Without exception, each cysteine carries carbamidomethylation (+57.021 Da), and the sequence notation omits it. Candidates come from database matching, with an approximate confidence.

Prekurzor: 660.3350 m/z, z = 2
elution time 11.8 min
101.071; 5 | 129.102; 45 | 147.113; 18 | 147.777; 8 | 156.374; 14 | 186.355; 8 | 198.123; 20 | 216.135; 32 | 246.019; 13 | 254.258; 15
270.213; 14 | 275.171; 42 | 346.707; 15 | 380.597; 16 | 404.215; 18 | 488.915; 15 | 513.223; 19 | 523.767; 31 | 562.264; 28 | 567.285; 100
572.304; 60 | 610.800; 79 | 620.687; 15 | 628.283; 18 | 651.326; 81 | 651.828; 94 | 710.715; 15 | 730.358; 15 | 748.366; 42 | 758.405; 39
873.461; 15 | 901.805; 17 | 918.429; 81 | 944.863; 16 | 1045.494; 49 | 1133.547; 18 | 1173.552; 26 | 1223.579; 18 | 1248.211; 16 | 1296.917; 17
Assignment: VSSKCVSPAEQK, 99%
Modifications: only the fixed ones
Backbone bonds with an ion: 9 of 11
Order not fixed by the main ion series: V6-S7, P8-A9
Interpreted peaks:
101.071,Imm-Q
129.102,y1-H2O
147.113,y1
198.123,int SK-H2O
216.135,int SK
275.171,y2
404.215,y3
523.767,y9^2+
562.264,b5
567.285,y10^2+
572.304,y5
610.800,y11^2+
651.326,prec-H2O^2+
651.828,prec-NH3^2+
730.358,b7-H2O
748.366,b7
758.405,y7
918.429,y8
1045.494,b10
1133.547,y10
1173.552,b11

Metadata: Sample conditions: run type: standard. Ions fragmented via HCD. The sample consists of synthetic peptides.